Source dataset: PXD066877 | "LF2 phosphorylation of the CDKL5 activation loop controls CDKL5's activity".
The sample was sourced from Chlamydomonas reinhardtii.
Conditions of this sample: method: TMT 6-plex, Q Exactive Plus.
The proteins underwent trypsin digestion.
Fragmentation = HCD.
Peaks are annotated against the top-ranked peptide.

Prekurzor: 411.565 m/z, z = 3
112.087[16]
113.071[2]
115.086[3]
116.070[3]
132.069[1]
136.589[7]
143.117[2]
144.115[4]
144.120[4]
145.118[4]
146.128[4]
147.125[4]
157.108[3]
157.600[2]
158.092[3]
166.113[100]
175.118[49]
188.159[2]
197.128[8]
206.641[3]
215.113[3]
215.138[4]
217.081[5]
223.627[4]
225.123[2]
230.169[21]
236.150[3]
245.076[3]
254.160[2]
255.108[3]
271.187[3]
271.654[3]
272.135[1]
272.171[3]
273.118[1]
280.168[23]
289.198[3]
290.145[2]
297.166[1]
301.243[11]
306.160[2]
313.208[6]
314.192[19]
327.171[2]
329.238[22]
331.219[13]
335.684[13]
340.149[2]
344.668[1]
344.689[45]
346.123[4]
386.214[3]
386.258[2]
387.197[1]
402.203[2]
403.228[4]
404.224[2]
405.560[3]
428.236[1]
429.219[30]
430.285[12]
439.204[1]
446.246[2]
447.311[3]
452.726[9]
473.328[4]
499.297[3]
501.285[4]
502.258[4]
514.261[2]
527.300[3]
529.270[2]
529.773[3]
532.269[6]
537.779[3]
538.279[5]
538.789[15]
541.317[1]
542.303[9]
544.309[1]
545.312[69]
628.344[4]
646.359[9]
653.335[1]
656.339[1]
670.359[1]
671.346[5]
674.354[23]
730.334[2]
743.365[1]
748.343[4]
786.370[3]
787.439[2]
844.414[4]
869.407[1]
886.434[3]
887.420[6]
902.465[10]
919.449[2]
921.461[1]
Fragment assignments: 175.12 is y1+ +R, 331.22 is y2+ +R, 166.11 is y2++, 446.25 is y3+ +D, 223.63 is y3++, 280.17 is y4++ +L, 344.69 is y5++ +E, 402.20 is y6++ +D, 452.73 is y7++ +T, 329.24 is b1+ +[+229.1629]-V, 430.29 is b2+ +T, 545.31 is b3+ +D, 674.35 is b4+ +E, 787.44 is b5+ +L, 902.47 is b6+ +D, 157.11 is y1-H2O+, 158.09 is y1-NH3+, 313.21 is y2-H2O+, 314.19 is y2-NH3+, 157.60 is y2-NH3++, 428.24 is y3-H2O+, 429.22 is y3-NH3+, 215.11 is y3-NH3++, 541.32 is y4-H2O+, 542.30 is y4-NH3+, 271.65 is y4-NH3++, 670.36 is y5-H2O+, 671.35 is y5-NH3+, 335.68 is y5-H2O++, 786.37 is y6-NH3+, 886.43 is y7-H2O+, 887.42 is y7-NH3+, 527.30 is b3-H2O+, 656.34 is b4-H2O+, 301.24 is a1+, 646.36 is a4+, 405.56 is precursor-H2O+++, 217.08 is int(TD), 245.08 is int(DE), 272.14 is int(DR), 346.12 is int(TDE), 514.26 is int(ELDR), 112.09 is immonium R-NH3, 230.17 is whole tag
Possible peptides:
1) [+229.1629]-VTDELDRR (prob. 0.99)
Modifications: a TMT 6/10/11-plex tag on the N-terminus; Chemical formula: C48[13C]4H90N15[15N]O18; Calculated mass: 1231.6724 Da; Matched intensity: 77%; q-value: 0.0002; Protein match: Dynein-1-beta heavy chain, flagellar inner arm I1 complex (DHC10, Q9MBF8); Location: 4135-4142; Taxon: Chlamydomonas reinhardtii; Residues the ladder does not order: none